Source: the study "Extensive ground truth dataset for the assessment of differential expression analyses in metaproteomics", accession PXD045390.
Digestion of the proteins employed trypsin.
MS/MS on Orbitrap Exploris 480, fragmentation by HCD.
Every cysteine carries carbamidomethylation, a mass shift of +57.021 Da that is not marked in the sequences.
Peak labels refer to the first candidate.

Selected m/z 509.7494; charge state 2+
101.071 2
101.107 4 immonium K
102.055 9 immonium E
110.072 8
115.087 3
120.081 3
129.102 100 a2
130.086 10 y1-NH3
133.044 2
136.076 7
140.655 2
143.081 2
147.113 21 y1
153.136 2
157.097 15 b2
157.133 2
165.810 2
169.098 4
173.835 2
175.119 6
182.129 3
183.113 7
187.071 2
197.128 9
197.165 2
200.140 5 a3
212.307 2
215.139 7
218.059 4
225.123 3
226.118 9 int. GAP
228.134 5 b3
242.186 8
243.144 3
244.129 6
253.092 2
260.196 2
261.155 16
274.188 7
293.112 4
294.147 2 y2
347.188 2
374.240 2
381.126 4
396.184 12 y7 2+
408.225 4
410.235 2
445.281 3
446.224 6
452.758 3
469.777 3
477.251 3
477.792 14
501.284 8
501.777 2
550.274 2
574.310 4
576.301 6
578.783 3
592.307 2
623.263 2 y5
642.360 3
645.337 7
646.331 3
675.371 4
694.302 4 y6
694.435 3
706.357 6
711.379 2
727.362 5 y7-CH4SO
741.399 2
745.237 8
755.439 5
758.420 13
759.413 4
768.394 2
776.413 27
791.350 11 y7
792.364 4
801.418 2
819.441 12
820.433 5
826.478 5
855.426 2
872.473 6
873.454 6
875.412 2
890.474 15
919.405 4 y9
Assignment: VGAPAEAEM[+15.9949]K (confident, 99%)
Calculated monoisotopic mass: 1017.4801 Da
Intensity explained: 38%
Backbone bonds with an ion: 7 of 9
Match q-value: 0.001
Stretches of unproven order: E6-E8
Likely also present: KALNM[+15.9949]AINK/2 at m/z 509.79, with y2 261.155, y3 374.240, y5 592.307, b6 645.337, b7 758.420, y8 890.474